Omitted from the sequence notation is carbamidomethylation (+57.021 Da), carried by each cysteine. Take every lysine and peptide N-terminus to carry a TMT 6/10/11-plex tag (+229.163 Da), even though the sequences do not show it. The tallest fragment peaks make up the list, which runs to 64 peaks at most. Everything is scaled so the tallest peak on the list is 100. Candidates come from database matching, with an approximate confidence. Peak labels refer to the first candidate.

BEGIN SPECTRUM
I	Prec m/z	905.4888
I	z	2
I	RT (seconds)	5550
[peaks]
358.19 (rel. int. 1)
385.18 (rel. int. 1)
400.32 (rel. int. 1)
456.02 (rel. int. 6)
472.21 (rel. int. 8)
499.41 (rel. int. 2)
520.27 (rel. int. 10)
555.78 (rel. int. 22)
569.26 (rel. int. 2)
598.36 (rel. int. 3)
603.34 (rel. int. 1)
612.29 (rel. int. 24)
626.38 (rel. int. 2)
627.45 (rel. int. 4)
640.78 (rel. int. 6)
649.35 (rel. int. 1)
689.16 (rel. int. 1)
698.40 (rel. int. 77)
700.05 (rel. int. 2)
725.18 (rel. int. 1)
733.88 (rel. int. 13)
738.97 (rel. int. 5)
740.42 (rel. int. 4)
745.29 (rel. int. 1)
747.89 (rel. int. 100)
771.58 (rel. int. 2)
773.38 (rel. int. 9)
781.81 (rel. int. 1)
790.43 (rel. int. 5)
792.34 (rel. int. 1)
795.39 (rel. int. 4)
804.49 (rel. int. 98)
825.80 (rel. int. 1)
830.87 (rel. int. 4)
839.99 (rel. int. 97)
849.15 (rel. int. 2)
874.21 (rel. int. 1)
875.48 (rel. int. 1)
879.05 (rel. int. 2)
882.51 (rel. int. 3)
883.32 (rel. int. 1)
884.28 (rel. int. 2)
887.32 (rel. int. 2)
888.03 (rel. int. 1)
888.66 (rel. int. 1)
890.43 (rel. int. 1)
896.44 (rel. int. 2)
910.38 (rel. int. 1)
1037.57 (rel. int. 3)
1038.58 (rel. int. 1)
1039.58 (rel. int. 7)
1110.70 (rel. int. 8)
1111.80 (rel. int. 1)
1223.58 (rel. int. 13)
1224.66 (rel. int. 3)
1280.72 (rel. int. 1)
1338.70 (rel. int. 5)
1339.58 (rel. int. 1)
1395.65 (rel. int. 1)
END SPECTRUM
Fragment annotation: 1037.57 -> y10, 1338.70 -> y13 +PGF, 472.21 -> b3 +GAN, 626.38 -> b5 +PG, 773.38 -> b6 +F, 1039.58 -> b8 +HE, 520.27 -> b8(2+), 1110.70 -> b9 +A, 555.78 -> b9(2+), 1223.58 -> b10 +I, 640.78 -> b11(2+) +G, 698.40 -> b12(2+) +D, 747.89 -> b13(2+) +V, 804.49 -> b14(2+) +L, 839.99 -> b15(2+) +A, 598.36 -> a5, 612.29 -> b10(2+) or y12-H2O(2+), 1038.58 -> y10 iso1, 1111.80 -> b9 iso1, 1224.66 -> b10 iso1, 1339.58 -> y13 iso1
Suggested sequence: GANPGFHEAIGDVLAL, 0.99
Molecular formula: C79[13C]4H129N20[15N]O24
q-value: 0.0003
Protein match: Angiotensin-converting enzyme (ACE, P12821)
Protein's organism: Homo sapiens
Measured neutral mass: 1808.963 Da
Specificity: one end was not made by the enzyme

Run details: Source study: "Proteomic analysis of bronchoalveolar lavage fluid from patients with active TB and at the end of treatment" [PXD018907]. Derived from Homo sapiens. Conditions of this sample: material: bronchoalveolar lavage fluid supernatant; mixed groups: active TB pretreatment and end of treatment in one TMT set; extract: albumin and IgG depleted, C18 StageTip fractionated peptides; fraction: fraction 5. Protein digestion was performed with trypsin. Fragmentation: CID; instrument: Orbitrap Fusion Lumos. Fragment m/z values are accurate only to about 0.5.